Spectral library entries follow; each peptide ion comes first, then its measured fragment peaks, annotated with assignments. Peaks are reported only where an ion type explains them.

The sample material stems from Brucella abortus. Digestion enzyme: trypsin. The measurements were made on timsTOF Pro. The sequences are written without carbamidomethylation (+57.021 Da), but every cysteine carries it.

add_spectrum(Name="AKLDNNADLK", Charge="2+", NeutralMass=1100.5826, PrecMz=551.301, peak_mz=np.array([260.196,295.213,343.161,375.224,428.249,560.307,674.346,771.369,772.349,789.377,842.394,885.425,902.455,1030.557]), height=np.array([22,12,6,8,9,9,20,7,9,49,35,10,100,66]), assignment=["y2","b3-H2O","int(LDN)","y3","b4","y5","y6","y7-H2O","y7-NH3","y7","b8","y8-NH3","y8","y9"])
Assignment confidence: very strong, 99%

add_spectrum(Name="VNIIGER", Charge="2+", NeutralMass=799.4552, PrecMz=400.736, peak_mz=np.array([361.178,474.264,587.353,701.404]), height=np.array([36,100,57,43]), assignment=["y3","y4","y5","y6"])
Assignment confidence: strong, 90%

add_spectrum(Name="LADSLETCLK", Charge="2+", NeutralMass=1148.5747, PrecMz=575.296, peak_mz=np.array([300.153,369.176,382.210,387.185,420.228,504.212,509.752,521.277,566.292,632.312,650.318,763.404,833.414,850.431,947.451,965.460,1018.489,1036.504]), height=np.array([3,6,5,10,16,4,3,23,4,5,40,30,3,43,7,100,6,59]), assignment=["b3","b4-H2O","y6^2+","b4","y3","int(LETC)","y9-H2O^2+","y4","parent-H2O^2+","y5-H2O","y5","y6","y7-NH3","y7","y8-H2O","y8","y9-H2O","y9"])
Assignment confidence: very strong, 99%

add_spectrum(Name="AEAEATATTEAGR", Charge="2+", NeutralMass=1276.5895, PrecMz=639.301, peak_mz=np.array([254.115,272.122,303.175,401.164,444.208,472.205,495.234,530.258,530.758,539.259,555.245,573.250,594.774,626.277,630.295,634.313,644.298,705.356,745.339,806.402,859.431,877.436,1006.486,1046.459,1077.515]), height=np.array([8,23,10,25,14,33,8,7,19,11,8,8,8,6,42,38,8,77,6,100,8,39,14,6,18]), assignment=["b3-H2O","b3","y3","b4","a5","b5","y10-NH3^2+","y11-H2O^2+","y11-NH3^2+","y11^2+","b6-H2O","b6","y12-H2O^2+","b7-H2O","parent-H2O^2+","y6","b7","y7","b8","y8","y9-H2O","y9","y10","b11","y11"])
Assignment confidence: very strong, 99%

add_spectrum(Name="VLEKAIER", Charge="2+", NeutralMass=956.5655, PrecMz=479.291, peak_mz=np.array([373.214,429.756,488.281,616.373,727.405,745.415,858.508]), height=np.array([19,12,21,100,16,82,7]), assignment=["y6^2+","y7^2+","y4","y5","y6-H2O","y6","y7"])
Assignment confidence: very strong, 98%

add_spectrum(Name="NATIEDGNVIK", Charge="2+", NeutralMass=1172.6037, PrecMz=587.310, peak_mz=np.array([287.136,382.210,473.309,486.264,530.328,578.303,645.351,756.390,774.397,797.330,887.483,897.388,988.524]), height=np.array([18,26,5,8,15,6,56,26,100,8,32,5,32]), assignment=["b3","b4-H2O","y4","y9-NH3^2+","y5","parent-H2O^2+","y6","y7-H2O","y7","b8-H2O","y8","b9-NH3","y9"])
Assignment confidence: very strong, 99%